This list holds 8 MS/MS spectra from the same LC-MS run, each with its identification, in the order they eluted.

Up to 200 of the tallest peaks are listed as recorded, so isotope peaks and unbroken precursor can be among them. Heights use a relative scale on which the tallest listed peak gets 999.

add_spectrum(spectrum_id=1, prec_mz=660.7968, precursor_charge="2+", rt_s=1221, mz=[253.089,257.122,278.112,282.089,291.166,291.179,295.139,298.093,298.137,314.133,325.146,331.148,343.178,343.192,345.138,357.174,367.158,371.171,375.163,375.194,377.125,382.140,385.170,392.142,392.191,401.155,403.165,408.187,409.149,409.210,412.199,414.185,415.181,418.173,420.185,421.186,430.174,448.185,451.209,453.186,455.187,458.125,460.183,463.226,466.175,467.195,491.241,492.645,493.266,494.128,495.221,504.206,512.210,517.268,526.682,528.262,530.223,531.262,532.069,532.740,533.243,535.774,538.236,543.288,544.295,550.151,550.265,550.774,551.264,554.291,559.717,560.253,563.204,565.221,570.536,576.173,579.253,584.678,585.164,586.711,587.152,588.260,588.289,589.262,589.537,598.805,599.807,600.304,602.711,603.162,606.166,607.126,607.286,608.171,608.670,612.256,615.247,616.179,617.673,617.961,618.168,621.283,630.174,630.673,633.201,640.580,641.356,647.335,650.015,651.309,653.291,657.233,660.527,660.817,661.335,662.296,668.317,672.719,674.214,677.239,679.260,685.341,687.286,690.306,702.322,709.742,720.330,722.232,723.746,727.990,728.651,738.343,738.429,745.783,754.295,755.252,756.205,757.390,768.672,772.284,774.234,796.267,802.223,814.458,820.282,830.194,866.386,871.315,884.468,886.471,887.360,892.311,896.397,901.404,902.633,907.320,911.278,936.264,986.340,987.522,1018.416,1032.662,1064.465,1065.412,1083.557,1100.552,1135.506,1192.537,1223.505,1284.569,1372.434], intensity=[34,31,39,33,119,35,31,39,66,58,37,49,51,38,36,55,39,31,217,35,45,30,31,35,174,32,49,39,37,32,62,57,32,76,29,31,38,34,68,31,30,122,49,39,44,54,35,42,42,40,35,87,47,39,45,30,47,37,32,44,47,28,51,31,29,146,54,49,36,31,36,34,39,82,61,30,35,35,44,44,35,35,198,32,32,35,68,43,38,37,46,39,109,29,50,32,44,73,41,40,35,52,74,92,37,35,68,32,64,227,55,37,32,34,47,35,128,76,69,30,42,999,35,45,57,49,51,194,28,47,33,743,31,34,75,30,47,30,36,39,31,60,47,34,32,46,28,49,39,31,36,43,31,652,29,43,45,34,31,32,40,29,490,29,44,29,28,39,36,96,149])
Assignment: AGGAYYSTC[Carbamidomethyl]VSGK
P(correct): 99%
Ion assignments: b4 257.122, y3 291.166, a5 392.191, b5 420.185, internal-STC[Carbamidomethyl]V 448.185, y8^2 451.209, y9^2 532.740, y5-17 533.243, y5 550.265, y5 isotope 551.264, y11-17^2 588.260, y6 651.309, y7-18 720.330, y7 738.343, y8 901.404, y9 1064.465, y10 1135.506, y11 1192.537

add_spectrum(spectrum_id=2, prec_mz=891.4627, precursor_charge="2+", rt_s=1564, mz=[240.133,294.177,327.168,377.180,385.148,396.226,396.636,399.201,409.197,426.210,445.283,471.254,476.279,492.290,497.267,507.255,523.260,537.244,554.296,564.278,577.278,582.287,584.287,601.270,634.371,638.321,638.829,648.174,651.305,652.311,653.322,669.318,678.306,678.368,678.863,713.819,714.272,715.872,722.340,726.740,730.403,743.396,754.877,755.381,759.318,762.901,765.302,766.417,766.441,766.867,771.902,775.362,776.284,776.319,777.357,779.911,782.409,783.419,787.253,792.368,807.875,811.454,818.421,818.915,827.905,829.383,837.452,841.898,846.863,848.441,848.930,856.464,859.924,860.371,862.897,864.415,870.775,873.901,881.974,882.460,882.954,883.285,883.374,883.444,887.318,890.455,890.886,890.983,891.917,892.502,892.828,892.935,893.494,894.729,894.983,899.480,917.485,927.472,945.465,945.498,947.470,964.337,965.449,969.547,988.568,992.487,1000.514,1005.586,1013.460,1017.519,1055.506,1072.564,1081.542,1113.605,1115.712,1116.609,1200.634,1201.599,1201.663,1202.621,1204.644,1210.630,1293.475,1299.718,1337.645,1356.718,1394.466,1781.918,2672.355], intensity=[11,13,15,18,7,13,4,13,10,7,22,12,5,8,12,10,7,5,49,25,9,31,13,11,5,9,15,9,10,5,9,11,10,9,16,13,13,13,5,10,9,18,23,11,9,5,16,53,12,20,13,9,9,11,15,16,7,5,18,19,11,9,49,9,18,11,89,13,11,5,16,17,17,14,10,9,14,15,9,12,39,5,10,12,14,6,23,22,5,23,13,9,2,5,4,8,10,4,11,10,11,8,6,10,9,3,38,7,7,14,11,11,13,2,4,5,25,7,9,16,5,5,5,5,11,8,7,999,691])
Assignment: [Gln->pyro-Glu]-QKGEGVSLYAPSHGLQK
P(correct): 99%
Ion assignments: b2 240.133, y4 445.283, a6 554.296, b6-18 564.278, b6 582.287, b7-18 651.305, b7-18 isotope 652.311, b7 669.318, y13^2 678.863, y14^2 743.396, y15-18^2 762.901, y7 766.417, y15^2 771.902, b8 782.409, b8 isotope 783.419, b16^2 818.421, y8 837.452, p-18^2 882.460, p-17^2 882.954, b9 945.465, y9 1000.514, y10 1113.605, y11 1200.634, y12 1299.718, b13 1337.645, y13 1356.718, p 1781.918

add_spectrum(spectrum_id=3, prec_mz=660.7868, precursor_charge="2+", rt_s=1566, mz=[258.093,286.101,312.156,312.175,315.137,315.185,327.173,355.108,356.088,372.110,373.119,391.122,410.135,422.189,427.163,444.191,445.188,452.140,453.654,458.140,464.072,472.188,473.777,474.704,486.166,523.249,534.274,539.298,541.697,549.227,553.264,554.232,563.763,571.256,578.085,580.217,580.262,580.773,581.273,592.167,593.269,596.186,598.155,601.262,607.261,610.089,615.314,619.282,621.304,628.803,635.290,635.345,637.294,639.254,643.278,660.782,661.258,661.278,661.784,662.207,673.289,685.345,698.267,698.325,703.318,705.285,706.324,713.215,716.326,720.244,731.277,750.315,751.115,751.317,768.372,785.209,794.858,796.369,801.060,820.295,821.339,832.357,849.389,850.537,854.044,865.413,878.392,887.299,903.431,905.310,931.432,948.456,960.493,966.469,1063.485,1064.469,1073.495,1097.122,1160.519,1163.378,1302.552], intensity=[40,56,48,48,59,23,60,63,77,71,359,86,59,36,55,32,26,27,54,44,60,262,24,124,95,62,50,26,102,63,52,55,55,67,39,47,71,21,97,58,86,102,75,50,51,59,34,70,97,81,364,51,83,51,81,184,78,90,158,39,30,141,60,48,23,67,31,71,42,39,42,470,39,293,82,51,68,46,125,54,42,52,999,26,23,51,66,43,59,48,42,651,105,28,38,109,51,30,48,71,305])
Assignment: C[Carbamidomethyl]PDVVDGSC[Carbamidomethyl]VGR
P(correct): 99%
Ion assignments: b2 258.093, internal-PDV 312.156, b3-18 355.108, b3 373.119, a4 444.191, b4 472.188, b5 571.256, y11^2 580.773, y6 635.290, y7 750.315, y7 isotope 751.317, y8-17 832.357, y8 849.389, y9-17 931.432, y9 948.456, y10 1063.485

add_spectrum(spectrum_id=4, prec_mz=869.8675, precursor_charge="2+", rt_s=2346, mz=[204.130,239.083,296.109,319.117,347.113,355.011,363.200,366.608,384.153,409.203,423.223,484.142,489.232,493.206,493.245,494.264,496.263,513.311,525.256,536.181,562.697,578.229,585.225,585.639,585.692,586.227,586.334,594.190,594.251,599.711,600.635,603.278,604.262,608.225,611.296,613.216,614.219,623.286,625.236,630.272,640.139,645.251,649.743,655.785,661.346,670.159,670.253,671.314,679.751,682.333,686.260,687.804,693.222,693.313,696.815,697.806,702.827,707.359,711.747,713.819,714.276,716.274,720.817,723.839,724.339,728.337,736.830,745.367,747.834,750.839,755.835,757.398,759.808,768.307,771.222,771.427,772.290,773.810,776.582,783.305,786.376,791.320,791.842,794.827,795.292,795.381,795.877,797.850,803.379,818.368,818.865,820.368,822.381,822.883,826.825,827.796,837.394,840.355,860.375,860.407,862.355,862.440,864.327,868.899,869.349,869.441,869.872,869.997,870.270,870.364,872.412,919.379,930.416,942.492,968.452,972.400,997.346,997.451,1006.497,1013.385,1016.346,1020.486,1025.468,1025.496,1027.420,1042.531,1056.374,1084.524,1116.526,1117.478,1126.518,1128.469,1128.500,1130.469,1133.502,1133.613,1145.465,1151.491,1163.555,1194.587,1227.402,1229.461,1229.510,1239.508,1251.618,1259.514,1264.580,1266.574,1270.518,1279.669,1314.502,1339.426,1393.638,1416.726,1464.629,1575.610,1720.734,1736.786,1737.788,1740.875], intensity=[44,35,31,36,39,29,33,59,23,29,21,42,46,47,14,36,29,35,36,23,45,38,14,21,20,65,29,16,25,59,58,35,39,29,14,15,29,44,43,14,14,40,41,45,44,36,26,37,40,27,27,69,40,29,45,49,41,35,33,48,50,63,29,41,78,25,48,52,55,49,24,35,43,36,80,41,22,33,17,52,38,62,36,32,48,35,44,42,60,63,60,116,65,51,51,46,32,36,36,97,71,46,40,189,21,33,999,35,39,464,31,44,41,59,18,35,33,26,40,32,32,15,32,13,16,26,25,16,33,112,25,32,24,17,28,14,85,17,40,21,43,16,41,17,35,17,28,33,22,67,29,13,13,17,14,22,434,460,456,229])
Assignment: WC[Carbamidomethyl]EHTGFGGLTC[Carbamidomethyl]EGK
P(correct): 90%
Ion assignments: y2 204.130, a2 319.117, b2 347.113, y4 493.206, a4 585.225, y5 594.251, b4 613.216, y12-18^2 623.286, y13-18^2 687.804, y13^2 696.815, b5 714.276, b13^2 768.307, y8-18 803.379, p^2 869.872, y9 968.452, y10 1025.468, a10 1117.478, y11 1126.518, b10 1145.465

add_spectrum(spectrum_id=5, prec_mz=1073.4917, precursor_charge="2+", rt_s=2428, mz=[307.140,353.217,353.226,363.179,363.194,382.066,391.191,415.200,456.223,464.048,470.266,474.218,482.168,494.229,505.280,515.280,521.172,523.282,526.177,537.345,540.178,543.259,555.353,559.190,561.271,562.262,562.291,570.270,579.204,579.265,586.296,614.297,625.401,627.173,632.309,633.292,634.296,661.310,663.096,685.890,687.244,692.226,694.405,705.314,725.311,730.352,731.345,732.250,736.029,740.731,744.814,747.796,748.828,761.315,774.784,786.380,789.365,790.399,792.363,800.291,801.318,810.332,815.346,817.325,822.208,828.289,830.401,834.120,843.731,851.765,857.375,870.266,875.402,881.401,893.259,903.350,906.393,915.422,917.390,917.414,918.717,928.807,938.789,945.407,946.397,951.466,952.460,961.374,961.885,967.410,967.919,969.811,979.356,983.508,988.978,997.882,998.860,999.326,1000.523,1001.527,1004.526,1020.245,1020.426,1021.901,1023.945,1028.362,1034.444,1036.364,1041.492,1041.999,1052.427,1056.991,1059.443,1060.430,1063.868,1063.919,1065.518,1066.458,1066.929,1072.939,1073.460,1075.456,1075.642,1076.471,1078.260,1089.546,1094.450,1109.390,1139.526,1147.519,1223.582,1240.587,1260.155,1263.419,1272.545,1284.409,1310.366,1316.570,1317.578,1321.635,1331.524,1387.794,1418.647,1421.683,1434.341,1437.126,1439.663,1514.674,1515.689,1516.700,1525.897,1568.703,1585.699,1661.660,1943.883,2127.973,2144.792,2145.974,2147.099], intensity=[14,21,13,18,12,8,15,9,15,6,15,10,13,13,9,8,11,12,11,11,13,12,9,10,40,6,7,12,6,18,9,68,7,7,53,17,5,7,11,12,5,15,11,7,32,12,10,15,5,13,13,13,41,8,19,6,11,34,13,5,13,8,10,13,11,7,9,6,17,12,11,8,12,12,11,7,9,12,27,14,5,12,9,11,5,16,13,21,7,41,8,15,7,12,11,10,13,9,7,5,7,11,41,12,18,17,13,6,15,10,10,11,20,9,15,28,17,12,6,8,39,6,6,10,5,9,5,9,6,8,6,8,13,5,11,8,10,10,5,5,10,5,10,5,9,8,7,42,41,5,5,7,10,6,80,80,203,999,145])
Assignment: LVTC[Carbamidomethyl]SAPTGISNGYM[Oxidation]TNTDK
P(correct): 90%
Ion assignments: y3 363.194, b4-18 456.223, b5-18 543.259, b5 561.271, b6-18 614.297, b6 632.309, y6 725.311, y14-18^2 748.828, b8 830.401, y8-64 881.401, y8 945.407, y18^2 967.410, y18^2 isotope 967.919, b10 1000.523, b10 isotope 1001.527, p-64^2 1041.492, p-64^2 isotope 1041.999, y9 1059.443, b13-18 1240.587, y12 1316.570, y12 isotope 1317.578, b14 1421.683, y14 1514.674, y14 isotope 1515.689, y14 2nd isotope 1516.700, b15 1568.703, y15 1585.699, p 2145.974

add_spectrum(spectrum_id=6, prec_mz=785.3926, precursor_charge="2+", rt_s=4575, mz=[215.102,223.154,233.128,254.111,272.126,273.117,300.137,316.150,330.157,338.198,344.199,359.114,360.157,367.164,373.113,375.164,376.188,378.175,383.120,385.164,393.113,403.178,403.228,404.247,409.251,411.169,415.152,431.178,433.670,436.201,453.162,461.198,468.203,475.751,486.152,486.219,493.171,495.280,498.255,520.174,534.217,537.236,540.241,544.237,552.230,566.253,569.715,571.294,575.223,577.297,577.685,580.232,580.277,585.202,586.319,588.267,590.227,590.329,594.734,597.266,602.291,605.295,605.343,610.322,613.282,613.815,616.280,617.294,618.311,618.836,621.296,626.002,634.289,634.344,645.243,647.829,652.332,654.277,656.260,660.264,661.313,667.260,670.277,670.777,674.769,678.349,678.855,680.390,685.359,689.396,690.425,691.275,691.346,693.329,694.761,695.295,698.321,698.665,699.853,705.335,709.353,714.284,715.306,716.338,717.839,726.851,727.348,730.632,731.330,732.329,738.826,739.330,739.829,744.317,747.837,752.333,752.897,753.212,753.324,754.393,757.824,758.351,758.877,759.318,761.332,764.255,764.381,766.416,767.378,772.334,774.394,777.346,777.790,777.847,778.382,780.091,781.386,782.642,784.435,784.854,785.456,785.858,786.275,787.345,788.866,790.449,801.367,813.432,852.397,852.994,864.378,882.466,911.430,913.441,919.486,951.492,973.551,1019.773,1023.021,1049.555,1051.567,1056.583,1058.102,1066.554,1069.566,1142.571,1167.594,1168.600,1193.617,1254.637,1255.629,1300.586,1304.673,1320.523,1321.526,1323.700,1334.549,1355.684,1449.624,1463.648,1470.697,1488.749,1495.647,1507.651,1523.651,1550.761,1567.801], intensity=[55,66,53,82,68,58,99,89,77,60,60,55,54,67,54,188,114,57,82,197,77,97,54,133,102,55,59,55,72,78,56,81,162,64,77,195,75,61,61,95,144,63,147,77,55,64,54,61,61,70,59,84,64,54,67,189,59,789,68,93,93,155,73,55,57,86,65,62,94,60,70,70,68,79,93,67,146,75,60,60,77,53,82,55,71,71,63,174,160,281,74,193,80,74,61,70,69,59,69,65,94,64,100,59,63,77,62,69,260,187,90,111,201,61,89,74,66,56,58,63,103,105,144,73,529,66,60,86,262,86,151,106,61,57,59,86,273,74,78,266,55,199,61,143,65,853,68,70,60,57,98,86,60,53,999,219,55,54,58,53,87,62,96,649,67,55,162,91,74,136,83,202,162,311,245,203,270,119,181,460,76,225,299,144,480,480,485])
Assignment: VDTSTFETVWSGIK
P(correct): 99%
Ion assignments: b2 215.102, b3 316.150, b4-18 385.164, b4 403.178, y4 404.247, b5-18 486.219, y5 590.329, y12^2 678.349, y12^2 isotope 678.855, y6 689.396, y13-18^2 726.851, y13-18^2 isotope 727.348, y7 790.449, y8 919.486, y9 1066.554, y10 1167.594, y10 isotope 1168.600, y11 1254.637, y12 1355.684, y13 1470.697

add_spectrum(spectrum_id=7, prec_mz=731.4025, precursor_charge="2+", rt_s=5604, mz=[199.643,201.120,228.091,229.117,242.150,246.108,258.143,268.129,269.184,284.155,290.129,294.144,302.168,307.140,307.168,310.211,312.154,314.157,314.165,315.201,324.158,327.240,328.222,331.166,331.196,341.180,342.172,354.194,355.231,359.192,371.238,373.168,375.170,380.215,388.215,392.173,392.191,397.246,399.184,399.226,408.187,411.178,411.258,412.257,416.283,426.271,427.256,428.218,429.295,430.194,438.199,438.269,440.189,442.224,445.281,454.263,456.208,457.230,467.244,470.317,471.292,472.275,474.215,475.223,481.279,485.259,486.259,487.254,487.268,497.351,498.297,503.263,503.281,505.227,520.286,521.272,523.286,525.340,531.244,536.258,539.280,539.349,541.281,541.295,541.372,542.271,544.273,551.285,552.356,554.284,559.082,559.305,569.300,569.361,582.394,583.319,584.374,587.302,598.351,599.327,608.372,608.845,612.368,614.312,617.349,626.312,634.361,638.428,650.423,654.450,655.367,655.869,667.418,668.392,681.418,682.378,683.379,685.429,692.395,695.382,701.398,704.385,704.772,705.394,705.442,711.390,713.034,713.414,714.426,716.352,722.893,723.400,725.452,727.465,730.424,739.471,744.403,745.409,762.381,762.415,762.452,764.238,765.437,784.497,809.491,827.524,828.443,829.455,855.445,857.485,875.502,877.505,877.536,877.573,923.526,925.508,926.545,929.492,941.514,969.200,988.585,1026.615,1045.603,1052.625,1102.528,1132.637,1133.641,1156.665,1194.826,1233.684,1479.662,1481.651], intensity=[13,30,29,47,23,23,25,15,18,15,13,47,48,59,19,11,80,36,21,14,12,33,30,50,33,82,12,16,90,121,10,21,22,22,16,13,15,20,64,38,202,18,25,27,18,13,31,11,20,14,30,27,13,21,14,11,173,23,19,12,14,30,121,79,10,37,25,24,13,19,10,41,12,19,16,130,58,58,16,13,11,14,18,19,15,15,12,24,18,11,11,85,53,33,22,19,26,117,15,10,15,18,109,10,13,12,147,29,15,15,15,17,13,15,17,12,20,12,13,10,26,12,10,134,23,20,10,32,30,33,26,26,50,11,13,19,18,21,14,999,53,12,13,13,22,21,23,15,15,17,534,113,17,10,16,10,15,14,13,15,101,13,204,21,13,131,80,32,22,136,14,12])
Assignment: DITSGLIGALLTC[Carbamidomethyl]K
P(correct): 99%
Ion assignments: a2 201.120, b2 229.117, internal-IGA 242.150, internal-TSG 246.108, internal-SGL 258.143, a3 302.168, y2 307.140, internal-LLT-18 310.211, b3-18 312.154, internal-LLT 328.222, internal-LIGA 355.231, internal-ITSG 359.192, internal-LTC[Carbamidomethyl] 375.170, b4-18 399.184, y3 408.187, b5-18 456.208, b5 474.215, b5 isotope 475.223, y4-18 503.263, y4 521.272, a6 559.305, b6-18 569.300, b6 587.302, y12^2 617.349, y5 634.361, b7-18 682.378, y6 705.394, p-17^2 722.893, p-17^2 isotope 723.400, y7-18 744.403, y7 762.415, b9 828.443, y8-18 857.485, y8 875.502, b10-18 923.526, b10 941.514, y9 988.585, y10 1045.603, y11 1132.637, y11 isotope 1133.641, y12 1233.684

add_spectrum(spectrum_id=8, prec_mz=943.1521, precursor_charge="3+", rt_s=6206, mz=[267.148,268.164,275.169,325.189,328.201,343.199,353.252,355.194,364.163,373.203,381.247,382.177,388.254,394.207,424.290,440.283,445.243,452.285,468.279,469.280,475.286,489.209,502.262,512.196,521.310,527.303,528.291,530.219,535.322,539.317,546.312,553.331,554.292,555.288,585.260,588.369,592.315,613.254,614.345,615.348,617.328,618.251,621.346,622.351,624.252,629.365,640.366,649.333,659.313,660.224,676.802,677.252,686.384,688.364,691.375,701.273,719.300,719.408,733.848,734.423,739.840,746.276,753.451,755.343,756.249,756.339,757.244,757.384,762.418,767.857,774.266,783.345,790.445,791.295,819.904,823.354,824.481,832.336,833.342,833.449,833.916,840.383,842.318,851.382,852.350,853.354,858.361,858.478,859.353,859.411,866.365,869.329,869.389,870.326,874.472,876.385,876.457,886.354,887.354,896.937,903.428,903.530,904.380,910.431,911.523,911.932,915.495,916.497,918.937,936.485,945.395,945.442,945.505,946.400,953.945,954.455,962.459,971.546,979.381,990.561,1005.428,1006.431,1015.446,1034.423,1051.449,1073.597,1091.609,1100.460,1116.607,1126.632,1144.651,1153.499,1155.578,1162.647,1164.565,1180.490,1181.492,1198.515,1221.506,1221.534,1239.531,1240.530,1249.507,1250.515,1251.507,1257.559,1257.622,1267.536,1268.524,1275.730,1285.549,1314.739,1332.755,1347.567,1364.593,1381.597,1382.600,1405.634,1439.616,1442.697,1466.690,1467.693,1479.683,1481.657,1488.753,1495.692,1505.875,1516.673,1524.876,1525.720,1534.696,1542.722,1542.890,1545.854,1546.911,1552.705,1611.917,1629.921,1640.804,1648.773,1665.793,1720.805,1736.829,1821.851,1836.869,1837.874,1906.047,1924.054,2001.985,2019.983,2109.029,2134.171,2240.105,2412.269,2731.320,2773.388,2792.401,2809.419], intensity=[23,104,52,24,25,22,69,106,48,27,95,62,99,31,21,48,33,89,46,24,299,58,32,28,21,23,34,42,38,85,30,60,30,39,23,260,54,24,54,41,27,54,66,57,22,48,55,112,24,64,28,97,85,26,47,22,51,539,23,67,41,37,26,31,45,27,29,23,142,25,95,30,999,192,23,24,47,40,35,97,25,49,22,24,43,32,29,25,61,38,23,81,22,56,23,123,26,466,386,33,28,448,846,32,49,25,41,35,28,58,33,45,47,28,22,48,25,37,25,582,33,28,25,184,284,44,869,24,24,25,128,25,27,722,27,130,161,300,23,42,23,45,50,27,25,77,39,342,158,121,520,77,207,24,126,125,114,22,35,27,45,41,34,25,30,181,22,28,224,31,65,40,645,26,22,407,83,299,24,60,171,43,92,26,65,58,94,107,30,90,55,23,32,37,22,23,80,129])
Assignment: ANTENM[Oxidation]NIFFSPLGIATSLAMLSLGAK
P(correct): 99%
Ion assignments: internal-PLG 268.164, y3 275.169, internal-GIAT 343.199, internal-SPLG 355.194, internal-FFS-18 364.163, internal-PLGI 381.247, internal-FFS 382.177, y4 388.254, internal-FSPL 445.243, internal-PLGIA 452.285, y5 475.286, internal-NM[Oxidation]NI 489.209, b5 530.219, y11^2 546.312, internal-PLGIAT 553.331, y6 588.369, b6-64 613.254, y13-18^2 629.365, b6-17 660.224, b6 677.252, y7 719.408, b7-17 774.266, y8 790.445, b7 791.295, b8-64 840.383, a8 876.385, y9 903.530, b8 904.380, y10 990.561, b9-17 1034.423, b9 1051.449, y11-18 1073.597, y11 1091.609, y12 1162.647, b10-17 1181.492, b10 1198.515, a11 1257.559, b11-18 1267.536, y13 1275.730, b11 1285.549, y14-18 1314.739, y14 1332.755, b12-18 1364.593, a13 1467.693, b13 1495.692, y16-18 1524.876, b14-18 1534.696, y16 1542.890, b14 1552.705, y17-18 1611.917, y17 1629.921, b15-17 1648.773, b15 1665.793, b16 1736.829, y19-18 1906.047, y19 1924.054, b19-18 2019.983, b20 2109.029, y21-17 2134.171, y23 2412.269

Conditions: The peptides result from digestion with trypsin. The peptides were measured on timsTOF Pro.